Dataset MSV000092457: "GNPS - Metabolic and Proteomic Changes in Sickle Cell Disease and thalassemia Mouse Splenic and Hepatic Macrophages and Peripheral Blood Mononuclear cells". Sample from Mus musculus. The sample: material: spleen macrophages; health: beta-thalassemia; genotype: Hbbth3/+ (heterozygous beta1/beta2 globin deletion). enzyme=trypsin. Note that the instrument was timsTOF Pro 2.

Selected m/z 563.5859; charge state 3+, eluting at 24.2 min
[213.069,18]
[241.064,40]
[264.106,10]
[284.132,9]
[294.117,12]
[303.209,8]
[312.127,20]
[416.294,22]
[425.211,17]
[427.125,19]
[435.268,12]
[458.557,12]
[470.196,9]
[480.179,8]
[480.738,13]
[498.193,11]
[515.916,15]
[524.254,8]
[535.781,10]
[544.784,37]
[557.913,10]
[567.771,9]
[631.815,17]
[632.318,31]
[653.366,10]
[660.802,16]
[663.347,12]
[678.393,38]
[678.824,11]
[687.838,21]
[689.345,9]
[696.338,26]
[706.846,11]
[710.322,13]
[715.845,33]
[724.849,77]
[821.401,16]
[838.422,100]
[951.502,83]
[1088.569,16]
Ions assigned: y2 +RK 303.209; y3 +I 416.294; y5 +DF 678.393; y6 +C[Carbamidomethyl] 838.422; y7 +I 951.502; y8 +H 1088.569; y8^2 544.784; y10^2 +SS 631.815; y11^2 +E 696.338; y12^2 +G 724.849; y13^3 +P 515.916; b2 +C[Pyro-carbamidomethyl]P 241.064; b4 +GE 427.125; y6-NH3 821.401; y8-H2O^2 535.781; y12-H2O^2 715.845; a2 213.069; prec-NH3^3 557.913; SSH-H2O internal 294.117; SSH internal 312.127; SSHI internal 425.211
Possible sequences: {"C[Pyro-carbamidomethyl]PGESSHIC[Carbamidomethyl]DFIRK": "75%", "none of these": "25%"}
Observed mass: 1687.736 Da